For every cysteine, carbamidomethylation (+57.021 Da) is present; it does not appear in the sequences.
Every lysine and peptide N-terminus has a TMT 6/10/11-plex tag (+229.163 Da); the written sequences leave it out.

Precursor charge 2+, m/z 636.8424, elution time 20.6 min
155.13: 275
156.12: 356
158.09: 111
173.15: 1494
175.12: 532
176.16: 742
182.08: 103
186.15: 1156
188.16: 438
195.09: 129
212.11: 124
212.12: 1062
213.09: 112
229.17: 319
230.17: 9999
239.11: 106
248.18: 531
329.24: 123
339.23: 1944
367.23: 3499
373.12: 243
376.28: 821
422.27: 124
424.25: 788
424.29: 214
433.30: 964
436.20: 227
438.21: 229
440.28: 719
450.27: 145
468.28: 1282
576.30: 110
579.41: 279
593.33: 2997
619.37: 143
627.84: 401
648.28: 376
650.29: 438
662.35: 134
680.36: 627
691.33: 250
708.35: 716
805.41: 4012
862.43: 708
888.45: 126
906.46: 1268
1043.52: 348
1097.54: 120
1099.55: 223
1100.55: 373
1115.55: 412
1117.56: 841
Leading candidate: HTPDCGK [0.99]
Elemental formula: C48[13C]8H91N13[15N]2O16S
Precursor error: +0.3 ppm
Specificity: one end was not made by the enzyme
Residues the ladder does not order: none
Interpreted peaks:
- 213.09: PD internal
- 230.17: intact tag
- 339.23: a1
- 367.23: b1
- 373.12: PDC internal
- 376.28: y1
- 433.30: y2
- 440.28: a2
- 450.27: b2-H2O
- 468.28: b2
- 576.30: y3-NH3
- 593.33: y3
- 627.84: precursor-H2O++
- 662.35: b4-H2O
- 680.36: b4
- 691.33: y4-NH3
- 708.35: y4
- 805.41: y5
- 888.45: y6-H2O
- 906.46: y6

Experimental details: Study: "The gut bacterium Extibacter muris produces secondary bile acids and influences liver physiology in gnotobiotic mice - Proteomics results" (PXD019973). Species: Mus musculus. Liver lysed in urea/CHAPS buffer, desalted, TMT-10-plex labelled; nano-UPLC (C18, 150 min gradient) on Q Exactive HF; search against mouse UniProt in ProteomeDiscoverer 2.2. Recorded for this sample: material: liver. Proteins were subjected to digestion with trypsin. The data come from Q Exactive HF.